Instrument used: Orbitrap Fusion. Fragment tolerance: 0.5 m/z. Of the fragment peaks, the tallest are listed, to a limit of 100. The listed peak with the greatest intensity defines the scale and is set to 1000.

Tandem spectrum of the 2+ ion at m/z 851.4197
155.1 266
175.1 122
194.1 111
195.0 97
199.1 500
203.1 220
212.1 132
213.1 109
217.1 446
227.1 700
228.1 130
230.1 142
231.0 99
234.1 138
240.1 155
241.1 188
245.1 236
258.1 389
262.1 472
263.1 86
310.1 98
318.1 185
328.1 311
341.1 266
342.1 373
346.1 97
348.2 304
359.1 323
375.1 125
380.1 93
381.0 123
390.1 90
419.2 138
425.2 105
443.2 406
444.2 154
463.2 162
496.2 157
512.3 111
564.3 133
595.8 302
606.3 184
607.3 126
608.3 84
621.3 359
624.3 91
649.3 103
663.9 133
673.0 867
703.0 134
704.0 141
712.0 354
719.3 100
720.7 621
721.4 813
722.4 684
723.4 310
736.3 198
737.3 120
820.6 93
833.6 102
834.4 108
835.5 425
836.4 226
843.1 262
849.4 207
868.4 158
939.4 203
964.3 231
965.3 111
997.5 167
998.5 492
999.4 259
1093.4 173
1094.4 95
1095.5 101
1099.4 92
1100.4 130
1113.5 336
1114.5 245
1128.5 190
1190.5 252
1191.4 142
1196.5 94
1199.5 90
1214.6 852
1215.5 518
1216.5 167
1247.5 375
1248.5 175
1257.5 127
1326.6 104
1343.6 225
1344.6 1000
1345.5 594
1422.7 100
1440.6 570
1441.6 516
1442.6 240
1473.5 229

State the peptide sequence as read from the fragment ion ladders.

The neutral mass calculated from the precursor m/z 851.4197 and charge 2+ is 1700.825 Da.

y fragments, read from the C-terminus, starting with one water and one proton (19.018):
y? 155.1: +136.1 = a gap (residues unknown)
y? 348.2: +193.1 = a gap (residues unknown)
y? 463.2: +115.0 = D
y? 564.3: +101.1 = T
y? 621.3: +57.0 = G
y? 722.4: +101.1 = T
y? 835.5: +113.1 = L/I
y? 998.5: +163.0 = Y
y? 1113.5: +115.0 = D
y? 1214.6: +101.1 = T
y? 1343.6: +129.0 = E
y? 1440.6: +97.0 = P
Intact peptide (MH+) less the final y ion: 261.2 = a mass that would fit C(+57.02) + T, or F + N, or M(+15.99) + N

From a start of one proton (1.007), the b ions read from the N-terminal end:
b2 262.1: +261.1 = a mass that would fit C(+57.02) + T, or F + N, or M(+15.99) + N
b3 359.1: +97.0 = P

Sequence with mass gaps: [261.1 Da]PETDYLTGTD[193.1 Da][136.1 Da]. L stands for leucine or isoleucine, which have the same mass.

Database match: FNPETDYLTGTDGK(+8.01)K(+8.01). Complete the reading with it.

The gap of 261.1 is FN, calculated 261.111.
The gap of 193.1 is GK(+8.01), calculated 193.131.
The gap of 136.1 is K(+8.01), calculated 136.109.
Total: 1700.823 Da calculated, 1700.825 Da from the precursor.

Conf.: very likely
Ions assigned:
  155.1 y_1
  348.2 y_3
  463.2 y_4
  564.3 y_5
  621.3 y_6
  722.4 y_7
  835.5 y_8
  998.5 y_9
  1113.5 y_10
  1214.6 y_11
  1343.6 y_12
  1440.6 y_13
  720.7 y_13 2+
  262.1 b_2
  359.1 b_3
  1422.7 y_13-H2O
  245.1 b_2-NH3
  341.1 b_3-H2O
  342.1 b_3-NH3
  849.4 b_7-H2O
  234.1 a_2
  1326.6 y_12-NH3 or a_12
  723.4 y_7 isotope
  836.4 y_8 isotope
  999.4 y_9 isotope
  1114.5 y_10 isotope
  1215.5 y_11 isotope
  1441.6 y_13 isotope